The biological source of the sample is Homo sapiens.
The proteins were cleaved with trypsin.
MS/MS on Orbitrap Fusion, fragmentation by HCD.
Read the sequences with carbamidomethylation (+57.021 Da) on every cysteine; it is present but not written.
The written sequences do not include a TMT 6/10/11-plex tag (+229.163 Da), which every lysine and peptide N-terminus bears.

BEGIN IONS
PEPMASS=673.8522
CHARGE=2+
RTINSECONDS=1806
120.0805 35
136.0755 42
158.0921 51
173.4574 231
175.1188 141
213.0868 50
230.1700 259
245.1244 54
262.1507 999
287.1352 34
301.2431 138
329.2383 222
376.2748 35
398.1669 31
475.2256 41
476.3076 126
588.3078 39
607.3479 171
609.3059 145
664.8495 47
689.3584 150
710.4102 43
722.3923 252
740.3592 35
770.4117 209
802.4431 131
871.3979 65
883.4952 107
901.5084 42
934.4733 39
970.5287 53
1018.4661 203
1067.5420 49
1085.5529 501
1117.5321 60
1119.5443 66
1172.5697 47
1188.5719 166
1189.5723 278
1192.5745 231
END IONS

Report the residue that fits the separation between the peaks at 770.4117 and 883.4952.
With a residue mass of 113.0841, leucine or isoleucine (L/I) matches the gap of 113.0835.

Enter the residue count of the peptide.
It has 9 residues.

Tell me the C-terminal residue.
It is arginine (R).

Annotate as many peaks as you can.
175.1188 is y1 +R | 262.1507 is y2 +S | 740.3592 is y6 | 871.3979 is y7 +M | 1018.4661 is y8 +F | 329.2383 is b1 +V | 476.3076 is b2 +F | 607.3479 is b3 +M | 770.4117 is b4 +Y | 883.4952 is b5 +L | 970.5287 is b6 +S | 1085.5529 is b7 +D | 158.0921 is y1-NH3 | 245.1244 is y2-NH3 | 1067.5420 is b7-H2O | 301.2431 is a1 | 664.8495 is p-H2O^2 | 120.0805 is imm(F) | 136.0755 is imm(Y) | 230.1700 is tag ion

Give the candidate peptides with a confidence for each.
VFMYLSDSR, probability 99%

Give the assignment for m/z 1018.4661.
Ion: y8. m/z: 1018.4661. Corresponds to the last 8 residues (FMYLSDSR), charge 1+.